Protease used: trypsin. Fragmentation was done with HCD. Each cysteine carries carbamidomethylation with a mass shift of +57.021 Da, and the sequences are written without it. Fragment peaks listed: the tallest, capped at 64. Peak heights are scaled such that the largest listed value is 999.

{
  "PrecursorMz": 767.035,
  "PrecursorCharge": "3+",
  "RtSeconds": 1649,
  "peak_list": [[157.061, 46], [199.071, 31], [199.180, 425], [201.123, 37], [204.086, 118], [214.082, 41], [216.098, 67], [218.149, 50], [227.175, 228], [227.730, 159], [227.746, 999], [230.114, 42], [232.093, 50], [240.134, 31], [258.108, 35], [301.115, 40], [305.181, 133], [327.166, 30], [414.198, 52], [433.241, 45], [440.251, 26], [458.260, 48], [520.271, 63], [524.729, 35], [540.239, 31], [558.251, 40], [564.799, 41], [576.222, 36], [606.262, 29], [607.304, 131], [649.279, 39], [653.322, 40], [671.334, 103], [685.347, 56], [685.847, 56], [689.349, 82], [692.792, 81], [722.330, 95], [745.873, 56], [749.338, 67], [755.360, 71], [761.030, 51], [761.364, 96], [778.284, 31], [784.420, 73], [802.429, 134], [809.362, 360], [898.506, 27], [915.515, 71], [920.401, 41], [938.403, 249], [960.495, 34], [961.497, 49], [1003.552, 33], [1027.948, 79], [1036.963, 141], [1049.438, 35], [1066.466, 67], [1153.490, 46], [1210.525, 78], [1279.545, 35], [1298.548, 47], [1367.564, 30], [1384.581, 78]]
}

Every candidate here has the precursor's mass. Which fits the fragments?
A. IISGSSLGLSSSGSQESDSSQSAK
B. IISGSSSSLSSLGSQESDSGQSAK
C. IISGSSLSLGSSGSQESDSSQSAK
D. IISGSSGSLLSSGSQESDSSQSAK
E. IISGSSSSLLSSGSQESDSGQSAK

The answer is IISGSSGSLLSSGSQESDSSQSAK, option D. The b and y ion matches total 18 for A, 6 for B, 18 for C, 21 for D and 6 for E.

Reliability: very high, 99%
Peak annotations: 199.180 (a2), 201.123 (y2-NH3), 214.082 (internal SGS-H2O), 216.098 (internal SQ), 218.149 (y2), 227.175 (b2), 230.114 (internal QE-CO), 232.093 (internal SGS), 258.108 (internal QE), 305.181 (y3), 433.241 (y4), 440.251 (b5-H2O), 458.260 (b5), 520.271 (y5), 524.729 (y10-H2O++), 607.304 (y6), 649.279 (y13++), 671.334 (b8-H2O), 689.349 (b8), 692.792 (y14++), 722.330 (y7), 749.338 (y15++), 761.030 (p-H2O+++), 761.364 (p-NH3+++), 784.420 (b9-H2O), 802.429 (b9), 809.362 (y8), 915.515 (b10), 920.401 (y9-H2O), 938.403 (y9), 1027.948 (y22-H2O++), 1036.963 (y22++), 1049.438 (y10-NH3), 1066.466 (y10), 1153.490 (y11), 1210.525 (y12), 1279.545 (y13-H2O), 1367.564 (y14-NH3), 1384.581 (y14)